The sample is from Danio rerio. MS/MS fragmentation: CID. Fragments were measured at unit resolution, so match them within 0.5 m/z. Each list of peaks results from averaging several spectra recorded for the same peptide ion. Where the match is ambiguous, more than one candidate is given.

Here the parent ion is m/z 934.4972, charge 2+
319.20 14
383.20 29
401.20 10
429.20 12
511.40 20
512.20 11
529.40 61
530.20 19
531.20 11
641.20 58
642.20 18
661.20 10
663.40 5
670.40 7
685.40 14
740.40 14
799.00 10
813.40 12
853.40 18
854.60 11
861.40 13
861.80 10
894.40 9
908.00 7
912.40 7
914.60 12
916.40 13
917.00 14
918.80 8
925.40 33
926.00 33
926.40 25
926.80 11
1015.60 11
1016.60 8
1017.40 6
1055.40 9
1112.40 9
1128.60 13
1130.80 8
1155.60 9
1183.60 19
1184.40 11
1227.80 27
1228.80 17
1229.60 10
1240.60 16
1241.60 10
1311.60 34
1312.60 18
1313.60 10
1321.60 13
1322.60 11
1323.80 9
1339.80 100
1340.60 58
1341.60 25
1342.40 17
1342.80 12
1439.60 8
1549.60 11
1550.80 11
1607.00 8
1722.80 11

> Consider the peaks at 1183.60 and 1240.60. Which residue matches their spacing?
The gap comes to 57.00. The residue that fits is glycine (G), residue mass 57.02.

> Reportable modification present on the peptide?
None to report.

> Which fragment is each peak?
{"y3": 319.20, "y5": 529.40, "y7": 685.40, "y9": 813.40, "y10": 914.60, "y11": 1015.60, "y12": 1128.60, "y13": 1227.80, "y15": 1439.60, "b4": 429.20, "b6": 641.20, "b7": 740.40, "b8": 853.40, "b10": 1055.40, "b11": 1112.40, "b12": 1183.60, "b13": 1240.60, "b14": 1339.80, "b14++": 670.40, "b17": 1607.00, "b14-H2O": 1321.60, "a4": 401.20, "prec-H2O++": 925.40, "b6 M+1": 642.20, "b8 M+1": 854.60, "y11 M+1": 1016.60, "b12 M+1": 1184.40, "y13 M+1": 1228.80, "b13 M+1": 1241.60, "b14-H2O M+1": 1322.60}

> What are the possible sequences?
GSQRPDVLTTGAGVPIGDK, probability 0.99